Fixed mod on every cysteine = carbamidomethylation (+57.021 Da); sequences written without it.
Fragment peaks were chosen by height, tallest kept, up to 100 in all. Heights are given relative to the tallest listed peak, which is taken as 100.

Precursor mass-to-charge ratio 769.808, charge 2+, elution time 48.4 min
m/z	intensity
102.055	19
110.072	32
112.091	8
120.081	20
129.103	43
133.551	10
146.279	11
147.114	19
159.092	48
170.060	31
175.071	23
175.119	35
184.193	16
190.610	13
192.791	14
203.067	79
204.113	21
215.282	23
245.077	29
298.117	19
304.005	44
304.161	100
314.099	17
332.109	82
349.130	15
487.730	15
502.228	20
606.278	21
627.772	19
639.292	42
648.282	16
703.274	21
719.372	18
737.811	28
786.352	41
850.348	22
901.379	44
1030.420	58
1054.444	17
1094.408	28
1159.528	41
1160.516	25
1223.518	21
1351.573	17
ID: SDEIEDFHM(+15.99)DER (confidence 0.99)
Calculated mass: 1537.5991 Da
Explained intensity: 52%
From protein: Competence/damage-inducible domain-containing protein (HCBAA847_2010, A0AAI8MP95)
Stretches of unproven order: S1-D2, E5-D6, H8-D10
Labelled peaks: y2 (304.161) | b3 (332.109) | b2 (203.067) | y8-CH4SO (1030.420) | y7-CH4SO (901.379) | y6-CH4SO (786.352) | y1 (175.119) | H immonium (110.072) | y8 (1094.408) | p-CH4SO^2+ (737.811) | a2 (175.071) | y6 (850.348) | y5 (703.274) | y4-CH4SO (502.228) | F immonium (120.081) | E immonium (102.055) | b3-H2O (314.099)

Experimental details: Source organism: Helicobacter cinaedi CCUG 18818 = ATCC BAA-847. Bacterial cells lysed in SDS/urea, reduced with DTT, alkylated with iodoacetamide, trypsin digested, StageTip desalted; nanoLC on 50 cm C18 column, Q Exactive HF-X DDA top-15 HCD; Mascot and X! Tandem search. Experimental condition: strain: ATCC BAA-847. The enzyme used for digestion was trypsin.